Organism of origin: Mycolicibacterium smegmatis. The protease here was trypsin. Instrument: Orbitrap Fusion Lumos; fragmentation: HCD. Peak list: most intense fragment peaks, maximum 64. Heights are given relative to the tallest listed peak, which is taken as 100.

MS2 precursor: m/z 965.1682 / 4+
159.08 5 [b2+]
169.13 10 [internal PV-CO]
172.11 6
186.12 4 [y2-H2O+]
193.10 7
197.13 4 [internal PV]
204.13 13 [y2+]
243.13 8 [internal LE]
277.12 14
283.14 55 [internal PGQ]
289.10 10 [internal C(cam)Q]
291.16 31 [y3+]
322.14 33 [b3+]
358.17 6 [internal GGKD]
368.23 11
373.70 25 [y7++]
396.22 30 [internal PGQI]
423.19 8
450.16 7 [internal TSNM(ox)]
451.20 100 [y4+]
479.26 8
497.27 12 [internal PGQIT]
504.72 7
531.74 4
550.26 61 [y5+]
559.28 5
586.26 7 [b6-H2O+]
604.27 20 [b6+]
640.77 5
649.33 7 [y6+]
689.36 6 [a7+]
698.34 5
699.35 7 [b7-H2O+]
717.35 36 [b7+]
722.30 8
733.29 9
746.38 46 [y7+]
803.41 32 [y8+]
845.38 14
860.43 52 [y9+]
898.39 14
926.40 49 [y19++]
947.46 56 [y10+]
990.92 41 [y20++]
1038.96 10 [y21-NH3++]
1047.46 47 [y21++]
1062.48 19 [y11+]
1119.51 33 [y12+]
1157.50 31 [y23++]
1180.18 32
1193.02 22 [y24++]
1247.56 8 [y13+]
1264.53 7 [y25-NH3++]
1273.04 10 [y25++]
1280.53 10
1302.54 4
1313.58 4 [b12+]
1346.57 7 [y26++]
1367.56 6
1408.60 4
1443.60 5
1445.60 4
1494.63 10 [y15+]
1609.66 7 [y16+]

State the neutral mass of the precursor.
By the relation M = (m/z − 1.00728) × 4, M is 3856.644 Da.

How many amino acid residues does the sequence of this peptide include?
The peptide has 37 residues.

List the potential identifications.
SAYPGQITSNM(ox)FC(cam)AGYLEGGKDSC(cam)QGDSGGPVVC(cam)SGK
Match confidence: 99%
Could also be: none found